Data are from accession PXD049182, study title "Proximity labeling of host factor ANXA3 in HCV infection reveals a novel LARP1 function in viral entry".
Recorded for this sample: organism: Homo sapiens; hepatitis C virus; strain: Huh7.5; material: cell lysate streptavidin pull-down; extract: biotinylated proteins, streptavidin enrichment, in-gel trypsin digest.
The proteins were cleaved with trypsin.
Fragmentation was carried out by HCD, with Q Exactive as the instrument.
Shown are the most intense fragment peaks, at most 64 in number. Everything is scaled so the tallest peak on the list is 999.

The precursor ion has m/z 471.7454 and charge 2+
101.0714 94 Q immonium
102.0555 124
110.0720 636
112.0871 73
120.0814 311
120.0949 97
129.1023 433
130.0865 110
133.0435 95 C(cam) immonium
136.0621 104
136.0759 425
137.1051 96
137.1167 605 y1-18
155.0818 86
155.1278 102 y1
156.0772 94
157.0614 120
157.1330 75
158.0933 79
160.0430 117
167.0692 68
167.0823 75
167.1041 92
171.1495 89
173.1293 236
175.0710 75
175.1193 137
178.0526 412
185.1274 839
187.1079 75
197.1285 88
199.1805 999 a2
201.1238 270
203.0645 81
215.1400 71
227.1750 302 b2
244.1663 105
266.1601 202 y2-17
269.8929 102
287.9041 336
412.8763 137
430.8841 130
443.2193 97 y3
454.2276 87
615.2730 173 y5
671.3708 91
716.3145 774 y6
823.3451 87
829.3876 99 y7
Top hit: LLTGDC(cam)QK(+8) (confident, 99%)
Molecular formula: C32[13C]6H67N9[15N]2O14S
Share of listed intensity explained: 35%
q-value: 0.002
Source protein: Glutamate-rich WD repeat-containing protein 1 (GRWD1, Q9BQ67)
Protein positions: 230-237